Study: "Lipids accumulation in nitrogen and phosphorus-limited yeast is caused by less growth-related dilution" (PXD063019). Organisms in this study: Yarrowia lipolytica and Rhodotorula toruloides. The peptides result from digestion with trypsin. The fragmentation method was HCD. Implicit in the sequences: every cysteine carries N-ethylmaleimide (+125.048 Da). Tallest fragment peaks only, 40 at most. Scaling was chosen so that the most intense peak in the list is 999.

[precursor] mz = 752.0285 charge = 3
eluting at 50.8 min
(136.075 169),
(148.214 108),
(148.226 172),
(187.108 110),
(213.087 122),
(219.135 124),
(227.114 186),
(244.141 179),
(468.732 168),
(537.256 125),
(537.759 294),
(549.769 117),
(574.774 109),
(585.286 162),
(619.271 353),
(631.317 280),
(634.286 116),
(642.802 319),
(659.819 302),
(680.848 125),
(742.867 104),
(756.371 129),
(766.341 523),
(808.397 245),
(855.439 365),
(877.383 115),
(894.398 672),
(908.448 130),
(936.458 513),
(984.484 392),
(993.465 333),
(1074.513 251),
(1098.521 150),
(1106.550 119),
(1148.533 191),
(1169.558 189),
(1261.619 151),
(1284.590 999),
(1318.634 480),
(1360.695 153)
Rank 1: SRPPPGSEQPDLVQFGEEER [good]
Elemental formula: C96H148N28O35 | Calculated mass: 2253.0662 Da | Mass error: -1.1 ppm | Share of listed intensity explained: 53% | Order not fixed by the main ion series: S1-R2, P3-E8, P10-D11, G16-R20
Labelled peaks: 213.087 int. PD | 227.114 b2-NH3 | 244.141 b2 | 468.732 b9^2 | 574.774 b11^2 | 619.271 y5 | 631.317 b12^2 | 659.819 y11^2 | 680.848 b13^2 | 766.341 y6 | 808.397 b8 | 894.398 y7 | 936.458 b9 | 993.465 y8 | 1106.550 y9 | 1148.533 b11 | 1261.619 b12 | 1318.634 y11 | 1360.695 b13